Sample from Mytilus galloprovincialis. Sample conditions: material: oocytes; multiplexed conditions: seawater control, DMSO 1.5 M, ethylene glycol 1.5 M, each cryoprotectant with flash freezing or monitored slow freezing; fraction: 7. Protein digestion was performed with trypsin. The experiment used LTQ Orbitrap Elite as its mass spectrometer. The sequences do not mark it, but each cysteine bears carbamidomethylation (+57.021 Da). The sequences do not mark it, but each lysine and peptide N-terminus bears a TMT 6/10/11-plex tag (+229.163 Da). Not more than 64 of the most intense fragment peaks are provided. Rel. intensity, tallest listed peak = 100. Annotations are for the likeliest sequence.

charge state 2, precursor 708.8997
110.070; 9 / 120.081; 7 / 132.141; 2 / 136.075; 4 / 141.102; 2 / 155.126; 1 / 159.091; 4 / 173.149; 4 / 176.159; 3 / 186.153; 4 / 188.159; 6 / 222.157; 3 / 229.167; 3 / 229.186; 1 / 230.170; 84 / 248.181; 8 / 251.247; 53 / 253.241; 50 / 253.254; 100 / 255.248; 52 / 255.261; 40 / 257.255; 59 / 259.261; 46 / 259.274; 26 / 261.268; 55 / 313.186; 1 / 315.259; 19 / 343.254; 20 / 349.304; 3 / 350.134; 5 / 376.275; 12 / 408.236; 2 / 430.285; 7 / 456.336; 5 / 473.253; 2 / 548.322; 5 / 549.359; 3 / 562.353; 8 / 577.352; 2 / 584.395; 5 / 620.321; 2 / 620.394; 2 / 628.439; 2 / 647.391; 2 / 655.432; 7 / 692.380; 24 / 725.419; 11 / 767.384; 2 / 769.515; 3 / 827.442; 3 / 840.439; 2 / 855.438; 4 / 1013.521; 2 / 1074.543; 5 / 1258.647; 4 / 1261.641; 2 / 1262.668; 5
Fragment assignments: 376.275 [y1]; 562.353 [y2]; 725.419 [y3]; 840.439 [y4]; 1074.543 [y6]; 343.254 [b1]; 430.285 [b2]; 577.352 [b3]; 692.380 [b4]; 855.438 [b5]; 315.259 [a1]; 549.359 [a3]; 120.081 [F immonium]; 136.075 [Y immonium]; 159.091 [W immonium]; 230.170 [intact tag]
Top candidate: ISFDYWK
Match probability: 0.99
PTMs: only the fixed ones
Calculated monoisotopic mass: 1415.7855 Da
Precursor mass error: -0.4 ppm
Explained intensity: 27%
Cleavages seen: 6 of 6
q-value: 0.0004
Neutral mass: 1415.785 Da